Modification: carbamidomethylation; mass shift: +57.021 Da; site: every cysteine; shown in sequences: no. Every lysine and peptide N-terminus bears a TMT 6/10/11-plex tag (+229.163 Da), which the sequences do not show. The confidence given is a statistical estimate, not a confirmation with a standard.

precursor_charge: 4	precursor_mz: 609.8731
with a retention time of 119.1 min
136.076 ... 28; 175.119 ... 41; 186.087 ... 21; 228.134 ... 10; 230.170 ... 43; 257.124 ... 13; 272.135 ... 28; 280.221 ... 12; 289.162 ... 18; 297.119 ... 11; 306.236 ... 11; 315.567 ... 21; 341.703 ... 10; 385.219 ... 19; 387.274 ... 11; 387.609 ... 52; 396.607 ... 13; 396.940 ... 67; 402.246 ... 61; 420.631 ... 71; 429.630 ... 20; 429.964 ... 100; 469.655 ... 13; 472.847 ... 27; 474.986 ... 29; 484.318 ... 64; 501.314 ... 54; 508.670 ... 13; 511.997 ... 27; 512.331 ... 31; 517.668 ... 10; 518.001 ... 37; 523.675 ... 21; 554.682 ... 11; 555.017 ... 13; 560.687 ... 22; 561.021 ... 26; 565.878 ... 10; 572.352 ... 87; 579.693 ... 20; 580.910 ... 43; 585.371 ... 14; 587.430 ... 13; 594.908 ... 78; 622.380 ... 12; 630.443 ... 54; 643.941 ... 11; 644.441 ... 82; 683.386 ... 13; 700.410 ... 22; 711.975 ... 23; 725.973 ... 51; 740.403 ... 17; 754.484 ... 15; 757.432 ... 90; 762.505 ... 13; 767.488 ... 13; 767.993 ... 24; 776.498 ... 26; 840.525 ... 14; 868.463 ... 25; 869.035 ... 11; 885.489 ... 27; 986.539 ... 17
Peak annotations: 175.12 = y(1); 289.16 = y(2); 402.25 = y(3); 501.31 = y(4); 572.35 = y(5); 700.41 = y(6); 757.43 = y(7); 885.49 = y(8); 986.54 = y(9); 587.43 = b(1); 472.85 = b(2)++; 315.57 = b(2)+++; 594.91 = b(4)++; 396.94 = b(4)+++; 644.44 = b(5)++; 429.96 = b(5)+++; 725.97 = b(6)++; 484.32 = b(6)+++; 776.50 = b(7)++; 518.00 = b(7)+++; 840.53 = b(8)++; 560.69 = b(8)+++; 869.04 = b(9)++; 579.69 = b(9)+++; 622.38 = b(10)+++; 272.14 = y(2)-NH3; 385.22 = y(3)-NH3; 683.39 = y(6)-NH3; 740.40 = y(7)-NH3; 868.46 = y(8)-NH3; 767.49 = b(7)-H2O++; 186.09 = internal QG; 228.13 = internal LN; 257.12 = internal GQA; 136.08 = imm. Y; 230.17 = cleaved tag; 561.02 = b(8)+++ iso1; 767.99 = b(7)-H2O++ iso1
Interpretation: KKPFVYTQGQAVLNR - very high, 99%
PTMs: only the fixed ones
Elemental formula: C104[13C]12H189N26[15N]3O27
Calculated mass: 2435.4621 Da
Protein match: Aminopeptidase B (RNPEP, Q9H4A4)
Position in protein: 162-176
Species: Homo sapiens
Observed mass: 2435.463 Da

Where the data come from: This one is from Homo sapiens. Sample details: material: lung tissue; clinical group: never-smoker lung adenocarcinoma without EGFR or ALK alteration; extract: tryptic peptides, high-pH reversed-phase fraction, global proteome; fraction: 7. Digestion protease: trypsin. Spectra from Q Exactive, fragmentation method HCD.